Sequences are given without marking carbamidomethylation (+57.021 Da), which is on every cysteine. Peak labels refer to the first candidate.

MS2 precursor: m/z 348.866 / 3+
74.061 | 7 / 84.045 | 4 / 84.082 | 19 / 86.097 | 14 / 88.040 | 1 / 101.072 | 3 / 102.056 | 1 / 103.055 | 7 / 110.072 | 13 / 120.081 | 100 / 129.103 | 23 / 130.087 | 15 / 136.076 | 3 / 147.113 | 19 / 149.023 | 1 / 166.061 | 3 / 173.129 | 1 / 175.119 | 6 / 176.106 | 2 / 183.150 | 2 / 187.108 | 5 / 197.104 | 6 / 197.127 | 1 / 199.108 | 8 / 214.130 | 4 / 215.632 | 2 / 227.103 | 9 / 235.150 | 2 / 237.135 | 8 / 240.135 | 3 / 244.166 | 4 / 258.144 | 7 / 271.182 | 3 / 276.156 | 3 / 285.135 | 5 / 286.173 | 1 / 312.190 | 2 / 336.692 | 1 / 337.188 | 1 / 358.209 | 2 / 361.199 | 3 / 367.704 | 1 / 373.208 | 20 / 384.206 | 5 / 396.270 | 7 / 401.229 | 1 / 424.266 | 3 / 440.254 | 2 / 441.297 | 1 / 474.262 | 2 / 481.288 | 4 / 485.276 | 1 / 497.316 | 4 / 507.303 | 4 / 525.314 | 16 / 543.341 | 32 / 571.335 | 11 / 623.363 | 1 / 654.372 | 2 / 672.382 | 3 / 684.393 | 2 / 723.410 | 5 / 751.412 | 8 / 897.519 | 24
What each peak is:
- y1(2+), 74.061
- E-H2O immonium, 84.045
- K-NH3 immonium, 84.082
- L/I immonium, 86.097
- E immonium, 102.056
- F immonium, 120.081
- y1-H2O, 129.103
- y1-NH3, 130.087
- y1, 147.113
- y3(2+), 187.108
- internal-TP, 199.108
- internal-GR, 214.130
- internal-PE, 227.103
- y2-H2O, 258.144
- y2, 276.156
- b5(2+), 286.173
- internal-PLT, 312.190
- b6(2+), 336.692
- b3, 361.199
- y3, 373.208
- internal-GRPL, 424.266
- y8-H2O(2+), 440.254
- y4, 474.262
- a5, 543.341
- b5, 571.335
- b6-H2O, 654.372
- b6, 672.382
- y6, 684.393
- y8, 897.519
Leading candidate: FGRPLTPEK
Conf.: secure, 99%
Competing matches: -
Mods: none | Formula: C48H77N13O13 | Calculated mass: 1043.5764 Da | Organism: Verticillium dahliae | Neutral mass: 1043.576 Da | Residues whose order the peaks leave open: G2-R3, P4-L5

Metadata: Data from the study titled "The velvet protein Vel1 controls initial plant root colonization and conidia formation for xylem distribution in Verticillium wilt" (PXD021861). The sample was prepared from Verticillium dahliae JR2. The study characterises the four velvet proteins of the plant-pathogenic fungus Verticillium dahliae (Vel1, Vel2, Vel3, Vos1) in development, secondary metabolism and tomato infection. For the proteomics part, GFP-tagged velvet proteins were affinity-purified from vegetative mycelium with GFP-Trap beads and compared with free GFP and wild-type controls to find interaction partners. Proteolytic enzyme: trypsin. These spectra were measured on Q Exactive HF. The peak lists were processed by MaxQuant, which moves fragments of known charge to their 1+ m/z.